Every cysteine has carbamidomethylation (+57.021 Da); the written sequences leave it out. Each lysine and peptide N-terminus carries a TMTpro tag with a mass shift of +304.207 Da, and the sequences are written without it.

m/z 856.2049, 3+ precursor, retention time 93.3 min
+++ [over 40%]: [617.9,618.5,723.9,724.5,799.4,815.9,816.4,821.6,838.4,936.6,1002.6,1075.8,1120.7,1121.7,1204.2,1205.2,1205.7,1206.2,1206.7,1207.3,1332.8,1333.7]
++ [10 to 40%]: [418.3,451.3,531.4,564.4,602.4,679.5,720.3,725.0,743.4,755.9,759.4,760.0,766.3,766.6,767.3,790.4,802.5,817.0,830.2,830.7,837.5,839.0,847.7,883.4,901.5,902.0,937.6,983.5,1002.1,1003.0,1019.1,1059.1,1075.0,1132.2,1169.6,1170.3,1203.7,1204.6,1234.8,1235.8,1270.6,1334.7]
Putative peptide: LLASLKPDAIVASDLK
Confidence: almost certain, 99%
Also possible: none
Chemical formula: C99[13C]21H207N21[15N]6O32 | Precursor mass error: +0.1 ppm | Explained intensity: 42% | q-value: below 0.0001 | From protein: Putative, related to broad specificity phosphatase (KY5_2698c, A0A291Q871) | Position in protein: 46-61 | Taxon: Streptomyces formicae
Assigned peaks: 451.3 is y1 | 564.4 is y2 | 679.5 is y3 | 766.6 is y4 | 837.5 is y5 | 936.6 is y6 | 1120.7 is y8 | 1235.8 is y9 | 618.5 is y9++ | 1332.8 is y10 | 883.4 is y11++ | 983.5 is y13++ | 1019.1 is y14++ | 1075.0 is y15++ | 418.3 is b1 | 531.4 is b2 | 602.4 is b3 | 802.5 is b5 | 1234.8 is b6 | 617.9 is b6++ | 723.9 is b8++ | 760.0 is b9++ | 816.4 is b10++ | 901.5 is b12++ | 1002.6 is b14++ | 1059.1 is b15++ | 937.6 is y6 13C | 1121.7 is y8 13C

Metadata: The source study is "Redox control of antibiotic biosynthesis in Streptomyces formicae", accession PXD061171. The biological source of the sample is Streptomyces formicae. The digesting enzyme was trypsin. Setup: Orbitrap Eclipse, CID. Fragment tolerance: 0.5 m/z.